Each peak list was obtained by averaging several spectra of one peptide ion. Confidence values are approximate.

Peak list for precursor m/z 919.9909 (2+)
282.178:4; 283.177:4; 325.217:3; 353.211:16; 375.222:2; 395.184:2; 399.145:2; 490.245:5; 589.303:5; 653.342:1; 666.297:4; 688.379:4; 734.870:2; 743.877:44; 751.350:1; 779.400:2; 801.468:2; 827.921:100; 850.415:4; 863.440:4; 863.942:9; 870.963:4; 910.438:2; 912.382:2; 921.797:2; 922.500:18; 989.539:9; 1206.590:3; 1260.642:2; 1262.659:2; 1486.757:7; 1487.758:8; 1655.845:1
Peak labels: 375.222: y3 | 490.245: y4 | 589.303: y5 | 688.379: y6 | 801.468: y7 | 989.539: y9 | 1260.642: y12 | 1486.757: y14 | 743.877: y14++ | 779.400: y15++ | 827.921: y16++ | 863.440: y17++ | 282.178: b3 | 353.211: b4 | 751.350: b8 | 850.415: b9 | 734.870: y14-H2O++ | 325.217: a4 | 395.184: int PAPE | 399.145: int PEGD | 1487.758: y14 13C
Proposed peptide: LAPAPEGDVSTIVVDEVK
Conf.: 99%
PTMs: none; Molecular formula: C81H135N19O29; Calculated mass: 1837.9673 Da; Intensity explained: 81%; Bonds covered: 12 of 17

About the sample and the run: The sample originates from Zea mays. Fragmentation used: CID.